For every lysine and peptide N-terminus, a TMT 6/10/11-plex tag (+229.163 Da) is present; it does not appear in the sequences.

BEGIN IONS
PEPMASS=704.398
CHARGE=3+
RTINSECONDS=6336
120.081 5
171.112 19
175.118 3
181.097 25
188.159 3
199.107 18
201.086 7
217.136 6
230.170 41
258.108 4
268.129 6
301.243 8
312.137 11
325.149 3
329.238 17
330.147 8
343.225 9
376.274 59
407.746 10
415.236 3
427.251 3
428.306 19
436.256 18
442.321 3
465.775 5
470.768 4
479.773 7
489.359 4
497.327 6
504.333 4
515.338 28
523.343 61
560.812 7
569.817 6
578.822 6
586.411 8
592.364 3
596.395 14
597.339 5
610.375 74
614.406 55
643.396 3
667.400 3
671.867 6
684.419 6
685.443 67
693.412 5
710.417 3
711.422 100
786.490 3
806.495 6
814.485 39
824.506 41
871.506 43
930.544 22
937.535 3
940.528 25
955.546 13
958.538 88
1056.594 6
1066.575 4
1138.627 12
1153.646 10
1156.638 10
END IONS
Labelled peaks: y1 +K at 376.274, y2 +F at 523.343, y3 +S at 610.375, y4 +T at 711.422, y5 +L at 824.506, y6 +M at 955.546, y7 +T at 1056.594, y8 +P at 1153.646, b1 +V at 329.238, b2 +V at 428.306, b3 +S at 515.338, b4 +V at 614.406, b5 +A at 685.443, b6 +E at 814.485, b7 +G at 871.506, b8 +S at 958.538, b10 +PT at 1156.638, y3-H2O at 592.364, y4-H2O at 693.412, y5-H2O at 806.495, y6-H2O at 937.535, b3-H2O at 497.327, b4-H2O at 596.395, b8-H2O at 940.528, b10-H2O at 1138.627, a1 at 301.243, a4 at 586.411, a6 at 786.490, a8 at 930.544, int(VA) at 171.112, int(PT-H2O) at 181.097, int(PT) at 199.107, int(AE) at 201.086, int(AEG) at 258.108, int(PTM-H2O) at 312.137, int(PTM) at 330.147, imm(F) at 120.081, intact tag at 230.170
Putative peptide: VVSVAEGSPTMLTSFK, probability 99%
Chemical formula: C89[13C]8H161N19[15N]2O28S; Matched intensity: 88%; Bonds covered: 15 of 15; Precursor neutral mass: 2110.172 Da; Residues whose order the peaks leave open: none

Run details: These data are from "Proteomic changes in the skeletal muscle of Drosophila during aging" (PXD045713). The biological material was derived from Drosophila melanogaster. Sample conditions: run type: fraction series; strain: w1118; material: thorax (skeletal muscle), male; mixed conditions: age 1 week and 8 weeks; fraction: 4. enzyme=trypsin. Tandem mass spectra were obtained on Orbitrap Fusion by means of HCD fragmentation.